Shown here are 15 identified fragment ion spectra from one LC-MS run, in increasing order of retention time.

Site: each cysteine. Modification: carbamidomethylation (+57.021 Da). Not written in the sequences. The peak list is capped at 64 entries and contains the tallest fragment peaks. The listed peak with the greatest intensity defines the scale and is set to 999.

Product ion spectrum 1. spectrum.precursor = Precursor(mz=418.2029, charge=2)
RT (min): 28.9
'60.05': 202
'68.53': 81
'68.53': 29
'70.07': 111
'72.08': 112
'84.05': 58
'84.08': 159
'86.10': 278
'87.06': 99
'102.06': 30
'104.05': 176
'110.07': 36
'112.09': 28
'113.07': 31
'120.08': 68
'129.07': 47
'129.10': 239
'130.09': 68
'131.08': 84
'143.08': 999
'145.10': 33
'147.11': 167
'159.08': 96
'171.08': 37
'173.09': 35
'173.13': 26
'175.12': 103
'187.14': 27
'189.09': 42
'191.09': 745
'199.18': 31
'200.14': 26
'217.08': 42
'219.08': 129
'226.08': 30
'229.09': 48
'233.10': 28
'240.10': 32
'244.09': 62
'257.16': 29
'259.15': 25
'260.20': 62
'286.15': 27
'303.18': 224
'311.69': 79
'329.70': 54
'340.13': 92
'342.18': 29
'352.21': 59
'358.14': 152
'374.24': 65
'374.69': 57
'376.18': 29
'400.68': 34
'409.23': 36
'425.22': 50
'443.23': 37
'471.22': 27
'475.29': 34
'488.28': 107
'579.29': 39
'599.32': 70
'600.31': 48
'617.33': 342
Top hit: SMENNIK (99%)
Peak labels: 147.11 (y1); 260.20 (y2); 374.24 (y3); 488.28 (y4); 617.33 (y5); 374.69 (y6++); 219.08 (b2); 129.10 (y1-H2O); 130.09 (y1-NH3); 599.32 (y5-H2O); 60.05 (a1); 191.09 (a2); 340.13 (internal-ENN-H2O); 342.18 (internal-NNI); 358.14 (internal-ENN); 471.22 (internal-ENNI); 84.05 (imm E-H2O); 84.08 (imm K-NH3); 86.10 (imm L/I); 87.06 (imm N); 102.06 (imm E); 104.05 (imm M)

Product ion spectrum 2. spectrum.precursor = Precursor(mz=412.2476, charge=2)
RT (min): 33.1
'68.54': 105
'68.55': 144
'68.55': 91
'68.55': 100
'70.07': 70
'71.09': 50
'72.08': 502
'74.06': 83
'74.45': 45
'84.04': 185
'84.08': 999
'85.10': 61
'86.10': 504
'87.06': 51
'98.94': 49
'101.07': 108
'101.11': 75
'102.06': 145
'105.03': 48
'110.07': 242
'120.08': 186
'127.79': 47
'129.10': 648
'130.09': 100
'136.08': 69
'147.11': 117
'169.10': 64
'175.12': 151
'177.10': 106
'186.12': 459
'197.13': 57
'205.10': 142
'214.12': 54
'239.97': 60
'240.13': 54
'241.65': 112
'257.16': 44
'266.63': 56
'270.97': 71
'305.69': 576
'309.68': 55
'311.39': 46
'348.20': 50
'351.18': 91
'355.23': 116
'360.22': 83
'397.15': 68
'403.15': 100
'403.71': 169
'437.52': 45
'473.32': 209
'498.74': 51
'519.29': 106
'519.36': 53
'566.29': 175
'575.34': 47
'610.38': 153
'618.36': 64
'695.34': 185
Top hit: NVHAVRK (90%)
Peak labels: 147.11 (y1); 473.32 (y4); 610.38 (y5); 305.69 (y5++); 355.23 (y6++); 214.12 (b2); 351.18 (b3); 129.10 (y1-H2O); 130.09 (y1-NH3); 87.06 (a1); 186.12 (a2); 72.08 (imm V); 84.08 (imm K-NH3); 101.11 (imm K); 110.07 (imm H)

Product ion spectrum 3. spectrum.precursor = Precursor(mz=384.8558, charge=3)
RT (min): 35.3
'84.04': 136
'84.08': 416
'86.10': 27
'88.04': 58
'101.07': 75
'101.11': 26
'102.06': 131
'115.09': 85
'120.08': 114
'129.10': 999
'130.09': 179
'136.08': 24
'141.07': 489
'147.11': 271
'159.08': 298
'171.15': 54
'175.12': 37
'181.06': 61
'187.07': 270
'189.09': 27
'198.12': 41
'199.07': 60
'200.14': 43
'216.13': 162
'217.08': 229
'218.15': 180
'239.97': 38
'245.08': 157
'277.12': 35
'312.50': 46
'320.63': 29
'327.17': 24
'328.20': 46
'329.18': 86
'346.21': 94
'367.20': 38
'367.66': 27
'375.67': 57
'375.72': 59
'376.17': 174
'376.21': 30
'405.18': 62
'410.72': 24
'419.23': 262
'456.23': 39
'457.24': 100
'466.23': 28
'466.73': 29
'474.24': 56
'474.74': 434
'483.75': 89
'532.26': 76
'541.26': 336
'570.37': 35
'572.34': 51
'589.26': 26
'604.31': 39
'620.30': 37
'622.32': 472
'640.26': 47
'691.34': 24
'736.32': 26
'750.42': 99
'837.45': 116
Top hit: ADESKFEQAK (99%)
Peak labels: 147.11 (y1); 218.15 (y2); 346.21 (y3); 622.32 (y5); 750.42 (y6); 837.45 (y7); 419.23 (y7++); 483.75 (y8++); 541.26 (y9++); 187.07 (b2); 129.10 (y1-H2O); 130.09 (y1-NH3); 200.14 (y2-H2O); 328.20 (y3-H2O); 329.18 (y3-NH3); 457.24 (y4-H2O); 604.31 (y5-H2O); 367.20 (y6-NH3++); 410.72 (y7-NH3++); 474.74 (y8-H2O++); 532.26 (y9-H2O++); 159.08 (a2); 189.09 (internal-ES-CO); 198.12 (internal-SK-H2O); 199.07 (internal-ES-H2O); 216.13 (internal-SK); 217.08 (internal-ES); 245.08 (internal-DE); 277.12 (internal-FE); 405.18 (internal-FEQ); 84.04 (imm E-H2O); 84.08 (imm K-NH3); 88.04 (imm D); 101.07 (imm Q); 101.11 (imm K); 102.06 (imm E); 120.08 (imm F)

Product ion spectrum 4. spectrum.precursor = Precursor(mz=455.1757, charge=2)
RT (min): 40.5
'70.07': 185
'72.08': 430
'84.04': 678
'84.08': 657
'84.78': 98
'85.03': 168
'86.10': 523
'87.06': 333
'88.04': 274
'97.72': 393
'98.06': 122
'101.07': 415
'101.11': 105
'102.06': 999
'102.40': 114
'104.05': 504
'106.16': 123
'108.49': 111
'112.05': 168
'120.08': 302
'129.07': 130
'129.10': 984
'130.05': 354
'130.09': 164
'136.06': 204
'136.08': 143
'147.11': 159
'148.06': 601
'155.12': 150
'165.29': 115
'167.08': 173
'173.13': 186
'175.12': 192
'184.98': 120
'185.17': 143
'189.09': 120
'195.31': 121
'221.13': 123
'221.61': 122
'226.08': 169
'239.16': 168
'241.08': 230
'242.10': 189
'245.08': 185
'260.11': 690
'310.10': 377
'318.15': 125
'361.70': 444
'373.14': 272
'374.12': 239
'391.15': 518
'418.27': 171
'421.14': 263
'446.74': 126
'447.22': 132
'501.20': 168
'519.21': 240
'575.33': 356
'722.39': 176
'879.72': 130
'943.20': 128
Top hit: QMMQENE (98%)
Peak labels: 148.06 (y1); 260.11 (b2); 391.15 (b3); 519.21 (b4); 130.05 (y1-H2O); 245.08 (y2-NH3); 242.10 (b2-H2O); 373.14 (b3-H2O); 374.12 (b3-NH3); 501.20 (b4-H2O); 101.07 (a1); 84.04 (imm E-H2O); 87.06 (imm N); 102.06 (imm E); 104.05 (imm M)

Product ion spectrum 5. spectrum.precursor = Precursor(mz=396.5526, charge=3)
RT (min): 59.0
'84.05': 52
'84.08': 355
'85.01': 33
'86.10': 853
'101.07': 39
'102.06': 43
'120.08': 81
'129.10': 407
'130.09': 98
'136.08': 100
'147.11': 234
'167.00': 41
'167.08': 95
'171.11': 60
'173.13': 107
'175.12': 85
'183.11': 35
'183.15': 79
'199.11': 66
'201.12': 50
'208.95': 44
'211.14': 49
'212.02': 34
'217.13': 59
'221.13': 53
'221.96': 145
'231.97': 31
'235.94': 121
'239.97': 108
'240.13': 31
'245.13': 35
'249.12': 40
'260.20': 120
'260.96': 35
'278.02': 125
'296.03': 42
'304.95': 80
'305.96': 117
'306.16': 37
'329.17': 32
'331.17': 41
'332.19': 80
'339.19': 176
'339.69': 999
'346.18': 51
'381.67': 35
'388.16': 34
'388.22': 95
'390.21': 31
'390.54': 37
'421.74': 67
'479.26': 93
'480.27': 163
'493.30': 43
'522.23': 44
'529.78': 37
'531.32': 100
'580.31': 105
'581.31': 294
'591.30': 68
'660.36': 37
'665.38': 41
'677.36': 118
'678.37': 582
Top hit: PFTPNEIKNK (90%)
Peak labels: 147.11 (y1); 421.74 (y7++); 245.13 (b2); 346.18 (b3); 129.10 (y1-H2O); 130.09 (y1-NH3); 217.13 (a2); 84.05 (imm E-H2O); 84.08 (imm K-NH3); 86.10 (imm L/I); 102.06 (imm E); 120.08 (imm F)
Likely co-fragmented peptide: IPTFGQK [z=2] - 211.14 (b2); 332.19 (y3); 479.26 (y4); 580.31 (y5); 677.36 (y6)

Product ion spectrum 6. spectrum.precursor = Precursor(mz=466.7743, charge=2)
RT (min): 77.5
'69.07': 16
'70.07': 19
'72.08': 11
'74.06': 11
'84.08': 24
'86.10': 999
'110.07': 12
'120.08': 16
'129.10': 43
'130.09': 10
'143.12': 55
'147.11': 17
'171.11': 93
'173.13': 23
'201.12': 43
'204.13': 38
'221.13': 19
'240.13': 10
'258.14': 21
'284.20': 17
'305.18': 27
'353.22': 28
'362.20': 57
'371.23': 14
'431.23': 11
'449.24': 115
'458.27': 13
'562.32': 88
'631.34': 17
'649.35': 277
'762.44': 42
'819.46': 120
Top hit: LGISLSGTGK (99%)
Peak labels: 147.11 (y1); 204.13 (y2); 305.18 (y3); 362.20 (y4); 449.24 (y5); 562.32 (y6); 649.35 (y7); 762.44 (y8); 819.46 (y9); 171.11 (b2); 284.20 (b3); 371.23 (b4); 129.10 (y1-H2O); 130.09 (y1-NH3); 431.23 (y5-H2O); 631.34 (y7-H2O); 353.22 (b4-H2O); 143.12 (a2); 458.27 (precursor-NH3++); 173.13 (internal-IS-CO); 201.12 (internal-IS); 240.13 (internal-GIS-H2O); 258.14 (internal-GIS); 74.06 (imm T); 84.08 (imm K-NH3); 86.10 (imm L/I)

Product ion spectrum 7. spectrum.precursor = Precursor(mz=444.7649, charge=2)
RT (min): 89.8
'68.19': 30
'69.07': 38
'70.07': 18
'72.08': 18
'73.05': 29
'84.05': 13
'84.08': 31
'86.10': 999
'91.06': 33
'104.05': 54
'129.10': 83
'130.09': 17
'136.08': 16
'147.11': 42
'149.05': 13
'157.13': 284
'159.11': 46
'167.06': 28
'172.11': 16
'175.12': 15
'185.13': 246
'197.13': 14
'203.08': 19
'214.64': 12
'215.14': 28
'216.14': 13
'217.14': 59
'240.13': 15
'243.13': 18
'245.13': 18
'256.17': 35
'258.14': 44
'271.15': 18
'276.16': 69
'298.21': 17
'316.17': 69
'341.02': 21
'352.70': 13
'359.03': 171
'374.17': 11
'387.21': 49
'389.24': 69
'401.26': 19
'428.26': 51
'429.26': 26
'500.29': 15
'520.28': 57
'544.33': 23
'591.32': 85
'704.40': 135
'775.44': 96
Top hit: IALAMIEK (99%)
Peak labels: 147.11 (y1); 276.16 (y2); 389.24 (y3); 520.28 (y4); 591.32 (y5); 704.40 (y6); 352.70 (y6++); 775.44 (y7); 185.13 (b2); 298.21 (b3); 500.29 (b5); 129.10 (y1-H2O); 130.09 (y1-NH3); 258.14 (y2-H2O); 157.13 (a2); 203.08 (internal-AM); 215.14 (internal-IE-CO); 217.14 (internal-MI-CO); 243.13 (internal-IE); 245.13 (internal-MI); 256.17 (internal-ALA); 316.17 (internal-LAM); 374.17 (internal-MIE); 387.21 (internal-ALAM); 429.26 (internal-LAMI); 84.05 (imm E-H2O); 84.08 (imm K-NH3); 86.10 (imm L/I); 104.05 (imm M)

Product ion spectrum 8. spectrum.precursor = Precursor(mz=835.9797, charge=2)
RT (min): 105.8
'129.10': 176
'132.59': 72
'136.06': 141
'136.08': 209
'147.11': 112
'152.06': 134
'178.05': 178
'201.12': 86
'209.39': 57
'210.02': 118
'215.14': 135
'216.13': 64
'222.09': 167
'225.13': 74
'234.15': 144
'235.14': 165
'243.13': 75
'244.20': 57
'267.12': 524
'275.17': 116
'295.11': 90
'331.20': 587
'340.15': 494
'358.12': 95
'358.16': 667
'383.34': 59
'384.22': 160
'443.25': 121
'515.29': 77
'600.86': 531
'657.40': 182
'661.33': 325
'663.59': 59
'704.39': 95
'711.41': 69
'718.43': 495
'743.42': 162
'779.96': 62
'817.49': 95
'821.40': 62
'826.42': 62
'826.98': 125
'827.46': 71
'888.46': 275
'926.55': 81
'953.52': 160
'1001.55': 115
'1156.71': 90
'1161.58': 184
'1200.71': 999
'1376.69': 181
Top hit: EIDIPASKVPAFKAGK (90%)
Peak labels: 147.11 (y1); 275.17 (y3); 718.43 (y7); 817.49 (y8); 1200.71 (y12); 600.86 (y12++); 657.40 (y13++); 243.13 (b2); 358.16 (b3); 953.52 (b9); 129.10 (y1-H2O); 225.13 (b2-H2O); 340.15 (b3-H2O); 215.14 (a2); 826.98 (precursor-H2O++); 827.46 (precursor-NH3++); 216.13 (internal-SK); 384.22 (internal-PASK); 515.29 (internal-PAFKA)
Likely co-fragmented peptide: MYGGTCINIGCIPSK [z=2] - 234.15 (y2); 295.11 (b2); 331.20 (y3); 661.33 (y6); 888.46 (y8); 1001.55 (y9); 1161.58 (y10)

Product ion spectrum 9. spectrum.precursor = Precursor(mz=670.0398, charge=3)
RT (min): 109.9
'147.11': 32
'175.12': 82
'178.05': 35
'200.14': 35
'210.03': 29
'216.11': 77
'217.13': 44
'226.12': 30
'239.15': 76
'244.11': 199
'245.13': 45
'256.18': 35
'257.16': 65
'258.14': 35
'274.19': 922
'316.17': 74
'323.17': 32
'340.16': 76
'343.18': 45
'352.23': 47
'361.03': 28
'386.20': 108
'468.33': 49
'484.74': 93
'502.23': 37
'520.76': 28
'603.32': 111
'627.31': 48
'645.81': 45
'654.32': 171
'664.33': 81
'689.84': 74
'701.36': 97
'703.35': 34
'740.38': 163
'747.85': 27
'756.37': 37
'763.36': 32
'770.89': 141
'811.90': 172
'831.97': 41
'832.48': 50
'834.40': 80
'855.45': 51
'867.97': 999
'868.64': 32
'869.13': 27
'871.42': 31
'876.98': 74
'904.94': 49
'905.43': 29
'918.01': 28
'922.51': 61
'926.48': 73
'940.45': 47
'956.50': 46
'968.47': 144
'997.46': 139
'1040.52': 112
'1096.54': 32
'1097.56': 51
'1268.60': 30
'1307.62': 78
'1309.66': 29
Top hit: VRLVPGEGNITVNNRDVR (90%)
Peak labels: 175.12 (y1); 274.19 (y2); 770.89 (y14++); 876.98 (y16++); 256.18 (b2); 468.33 (b4); 922.51 (b9); 867.97 (b16++); 257.16 (y2-NH3); 756.37 (y6-NH3); 855.45 (y7-NH3); 956.50 (y8-NH3); 239.15 (b2-NH3); 352.23 (b3-NH3)
Likely co-fragmented peptide: KAGEPFAPGANPMHGRDQK [z=3] - 147.11 (y1); 200.14 (b2); 386.20 (b4); 603.32 (y5); 701.36 (b7); 740.38 (y6); 871.42 (y7); 926.48 (b10); 968.47 (y8); 1040.52 (b11); 1307.62 (y12)

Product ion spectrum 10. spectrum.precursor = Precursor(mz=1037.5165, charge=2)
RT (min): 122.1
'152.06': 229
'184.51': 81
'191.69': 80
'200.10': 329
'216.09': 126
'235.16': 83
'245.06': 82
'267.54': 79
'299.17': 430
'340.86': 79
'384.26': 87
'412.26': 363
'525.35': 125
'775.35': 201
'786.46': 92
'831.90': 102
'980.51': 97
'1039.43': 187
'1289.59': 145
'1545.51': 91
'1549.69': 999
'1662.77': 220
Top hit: AQVILPYHLAQDEYEER (90%)
Peak labels: 1039.43 (y8); 1289.59 (y10); 1549.69 (y12); 775.35 (y12++); 1662.77 (y13); 831.90 (y13++); 200.10 (b2); 299.17 (b3); 412.26 (b4); 525.35 (b5); 384.26 (a4)

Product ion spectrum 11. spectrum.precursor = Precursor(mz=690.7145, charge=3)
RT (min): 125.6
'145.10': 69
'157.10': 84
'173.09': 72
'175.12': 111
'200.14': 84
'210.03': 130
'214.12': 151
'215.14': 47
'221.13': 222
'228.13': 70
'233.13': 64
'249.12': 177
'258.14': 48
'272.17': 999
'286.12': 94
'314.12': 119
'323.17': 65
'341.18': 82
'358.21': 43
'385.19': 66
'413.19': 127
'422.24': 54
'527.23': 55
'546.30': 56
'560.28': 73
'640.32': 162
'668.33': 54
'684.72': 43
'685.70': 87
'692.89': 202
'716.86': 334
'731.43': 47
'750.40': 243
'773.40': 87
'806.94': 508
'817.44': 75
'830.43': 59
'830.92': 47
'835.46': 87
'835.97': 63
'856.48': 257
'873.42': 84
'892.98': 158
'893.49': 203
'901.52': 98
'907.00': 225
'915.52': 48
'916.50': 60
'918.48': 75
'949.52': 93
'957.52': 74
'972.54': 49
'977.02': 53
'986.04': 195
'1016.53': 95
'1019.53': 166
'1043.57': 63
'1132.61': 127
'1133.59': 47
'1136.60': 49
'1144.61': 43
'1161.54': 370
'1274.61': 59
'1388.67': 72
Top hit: VGTTVLDGSVRNDLVQLQR (99%)
Peak labels: 175.12 (y1); 692.89 (y12++); 750.40 (y13++); 806.94 (y14++); 856.48 (y15++); 907.00 (y16++); 957.52 (y17++); 986.04 (y18++); 157.10 (b2); 258.14 (b3); 830.43 (b9); 977.02 (y18-H2O++); 341.18 (b4-H2O); 684.72 (precursor-H2O+++)

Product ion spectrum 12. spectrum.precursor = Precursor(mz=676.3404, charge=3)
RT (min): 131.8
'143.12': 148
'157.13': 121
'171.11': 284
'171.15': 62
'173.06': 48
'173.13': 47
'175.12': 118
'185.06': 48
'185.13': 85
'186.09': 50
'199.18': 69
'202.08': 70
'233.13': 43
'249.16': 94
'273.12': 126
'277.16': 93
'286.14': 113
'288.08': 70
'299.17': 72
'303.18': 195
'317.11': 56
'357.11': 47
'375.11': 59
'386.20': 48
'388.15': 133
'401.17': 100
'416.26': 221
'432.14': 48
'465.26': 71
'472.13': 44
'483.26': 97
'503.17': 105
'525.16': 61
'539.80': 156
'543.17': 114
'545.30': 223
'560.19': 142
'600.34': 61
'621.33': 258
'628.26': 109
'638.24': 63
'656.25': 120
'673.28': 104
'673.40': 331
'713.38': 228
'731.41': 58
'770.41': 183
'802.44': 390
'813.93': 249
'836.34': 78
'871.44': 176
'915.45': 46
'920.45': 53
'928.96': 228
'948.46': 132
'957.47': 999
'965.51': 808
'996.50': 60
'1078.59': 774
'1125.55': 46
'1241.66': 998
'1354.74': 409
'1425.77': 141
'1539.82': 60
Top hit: IGDDSNALYLYEKELGAR (99%)
Peak labels: 175.12 (y1); 303.18 (y3); 416.26 (y4); 545.30 (y5); 673.40 (y6); 802.44 (y7); 965.51 (y8); 483.26 (y8++); 1078.59 (y9); 539.80 (y9++); 1241.66 (y10); 621.33 (y10++); 1354.74 (y11); 1425.77 (y12); 1539.82 (y13); 770.41 (y13++); 813.93 (y14++); 871.44 (y15++); 928.96 (y16++); 957.47 (y17++); 171.11 (b2); 286.14 (b3); 401.17 (b4); 673.28 (b7); 920.45 (y16-NH3++); 656.25 (b7-NH3); 143.12 (a2); 157.13 (internal-AL-CO); 173.06 (internal-GD); 185.13 (internal-AL); 186.09 (internal-NA); 202.08 (internal-SN); 249.16 (internal-LY-CO); 273.12 (internal-SNA); 277.16 (internal-LY); 288.08 (internal-GDD); 299.17 (internal-NAL); 317.11 (internal-DSN); 375.11 (internal-GDDS); 386.20 (internal-SNAL); 388.15 (internal-DSNA); 432.14 (internal-DDSN)

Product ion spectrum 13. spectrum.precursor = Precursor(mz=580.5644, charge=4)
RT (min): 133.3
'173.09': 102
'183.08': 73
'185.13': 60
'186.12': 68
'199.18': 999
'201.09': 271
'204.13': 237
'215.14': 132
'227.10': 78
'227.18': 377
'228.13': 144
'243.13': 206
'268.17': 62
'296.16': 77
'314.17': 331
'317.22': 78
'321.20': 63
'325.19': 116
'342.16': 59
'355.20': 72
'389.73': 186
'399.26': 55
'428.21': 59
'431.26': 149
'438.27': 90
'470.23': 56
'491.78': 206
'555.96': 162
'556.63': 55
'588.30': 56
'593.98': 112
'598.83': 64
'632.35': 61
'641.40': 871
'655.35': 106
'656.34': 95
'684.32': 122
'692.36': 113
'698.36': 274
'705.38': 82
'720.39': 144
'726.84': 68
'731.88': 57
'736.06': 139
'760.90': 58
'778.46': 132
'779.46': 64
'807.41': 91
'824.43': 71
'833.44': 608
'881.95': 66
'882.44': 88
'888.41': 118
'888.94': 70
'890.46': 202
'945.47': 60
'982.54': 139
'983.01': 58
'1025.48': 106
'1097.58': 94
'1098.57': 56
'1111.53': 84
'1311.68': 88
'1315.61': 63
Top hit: ILEAINPEKDVDGFHPINIGK (99%)
Peak labels: 204.13 (y2); 317.22 (y3); 431.26 (y4); 641.40 (y6); 321.20 (y6++); 778.46 (y7); 389.73 (y7++); 982.54 (y9); 491.78 (y9++); 1097.58 (y10); 598.83 (y11++); 1311.68 (y12); 656.34 (y12++); 720.39 (y13++); 833.44 (y15++); 555.96 (y15+++); 890.46 (y16++); 593.98 (y16+++); 655.35 (y18+++); 698.36 (y19+++); 736.06 (y20+++); 227.18 (b2); 186.12 (y2-H2O); 824.43 (y15-H2O++); 881.95 (y16-NH3++); 199.18 (a2); 173.09 (internal-EA-CO); 183.08 (internal-EA-H2O); 185.13 (internal-AI); 201.09 (internal-EA); 215.14 (internal-LE-CO); 227.10 (internal-PE); 228.13 (internal-IN); 243.13 (internal-LE); 296.16 (internal-LEA-H2O); 314.17 (internal-LEA); 325.19 (internal-INP); 342.16 (internal-GFH); 355.20 (internal-PEK); 428.21 (internal-EAIN); 438.27 (internal-PINI); 470.23 (internal-PEKD); 684.32 (internal-PEKDVD); 882.44 (y16-NH3++ 13C)

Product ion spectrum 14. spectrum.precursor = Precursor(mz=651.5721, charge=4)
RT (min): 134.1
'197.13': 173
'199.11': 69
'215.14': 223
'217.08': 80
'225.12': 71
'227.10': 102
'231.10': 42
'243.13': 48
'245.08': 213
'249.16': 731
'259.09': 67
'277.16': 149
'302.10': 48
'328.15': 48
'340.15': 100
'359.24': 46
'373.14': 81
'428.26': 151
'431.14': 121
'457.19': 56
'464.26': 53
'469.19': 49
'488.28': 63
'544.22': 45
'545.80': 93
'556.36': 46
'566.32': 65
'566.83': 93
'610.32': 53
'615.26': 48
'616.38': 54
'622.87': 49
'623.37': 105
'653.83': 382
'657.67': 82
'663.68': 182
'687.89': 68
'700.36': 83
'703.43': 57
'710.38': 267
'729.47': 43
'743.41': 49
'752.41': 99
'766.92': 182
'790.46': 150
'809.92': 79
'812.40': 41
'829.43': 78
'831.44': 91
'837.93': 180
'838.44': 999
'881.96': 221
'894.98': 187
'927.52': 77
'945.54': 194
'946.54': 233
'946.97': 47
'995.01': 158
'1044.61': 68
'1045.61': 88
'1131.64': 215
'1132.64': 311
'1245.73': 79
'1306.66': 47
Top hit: EIDEQPETELLSEYHSFKPVGR (99%)
Peak labels: 428.26 (y4); 556.36 (y5); 703.43 (y6); 790.46 (y7); 927.52 (y8); 464.26 (y8++); 545.80 (y9++); 610.32 (y10++); 1306.66 (y11); 653.83 (y11++); 710.38 (y12++); 766.92 (y13++); 831.44 (y14++); 881.96 (y15++); 995.01 (y17++); 663.68 (y17+++); 243.13 (b2); 615.26 (b5); 225.12 (b2-H2O); 340.15 (b3-H2O); 469.19 (b4-H2O); 215.14 (a2); 328.15 (internal-PET); 373.14 (internal-DEQ); 457.19 (internal-PETE)
Likely co-fragmented peptide: YLGDEEISVSELKEAIR [z=3] - 277.16 (b2); 359.24 (y3); 488.28 (y4); 616.38 (y5); 729.47 (y6); 945.54 (y8); 1044.61 (y9); 1131.64 (y10)

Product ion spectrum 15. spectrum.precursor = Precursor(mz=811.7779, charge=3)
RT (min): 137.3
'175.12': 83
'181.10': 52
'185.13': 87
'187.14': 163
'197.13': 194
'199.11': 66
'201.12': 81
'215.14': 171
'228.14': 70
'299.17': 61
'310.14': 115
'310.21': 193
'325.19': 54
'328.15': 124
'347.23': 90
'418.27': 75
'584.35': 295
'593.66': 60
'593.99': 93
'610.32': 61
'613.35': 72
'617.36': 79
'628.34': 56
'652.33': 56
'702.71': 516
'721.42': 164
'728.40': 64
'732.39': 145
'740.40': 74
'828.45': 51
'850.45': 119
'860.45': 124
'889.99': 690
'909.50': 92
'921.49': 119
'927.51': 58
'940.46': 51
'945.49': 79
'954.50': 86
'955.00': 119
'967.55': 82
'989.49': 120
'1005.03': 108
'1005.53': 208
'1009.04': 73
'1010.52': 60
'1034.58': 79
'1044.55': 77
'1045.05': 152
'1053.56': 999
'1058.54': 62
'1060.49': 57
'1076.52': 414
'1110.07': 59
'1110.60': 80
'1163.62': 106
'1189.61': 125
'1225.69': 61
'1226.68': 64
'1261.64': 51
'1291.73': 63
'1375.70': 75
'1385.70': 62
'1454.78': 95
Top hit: LTIPTEPNLYKELAEHPNVVR (99%)
Peak labels: 175.12 (y1); 584.35 (y5); 721.42 (y6); 850.45 (y7); 921.49 (y8); 1034.58 (y9); 1163.62 (y10); 1291.73 (y11); 1454.78 (y12); 889.99 (y15++); 954.50 (y16++); 1005.03 (y17++); 1053.56 (y18++); 702.71 (y18+++); 740.40 (y19+++); 215.14 (b2); 945.49 (y16-H2O++); 1044.55 (y18-H2O++); 1045.05 (y18-NH3++); 197.13 (b2-H2O); 310.21 (b3-H2O); 187.14 (a2); 181.10 (internal-PT-H2O); 185.13 (internal-LA); 199.11 (internal-PT); 228.14 (internal-NL); 310.14 (internal-PTE-H2O); 325.19 (internal-PNL); 328.15 (internal-PTE); 652.33 (internal-PTEPNL); 955.00 (y16++ 13C); 1005.53 (y17++ 13C)

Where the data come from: The sample is from Staphylococcus aureus. The study examines how the atypical small RNA RsaC of Staphylococcus aureus controls the oxidative stress response, manganese import and nutritional immunity. Label-free proteomics compared cytoplasmic proteins of tested strains grown for 6 h in BHI or in manganese-depleted (chelex-treated) BHI with or without added MnCl2. Cleaved with trypsin.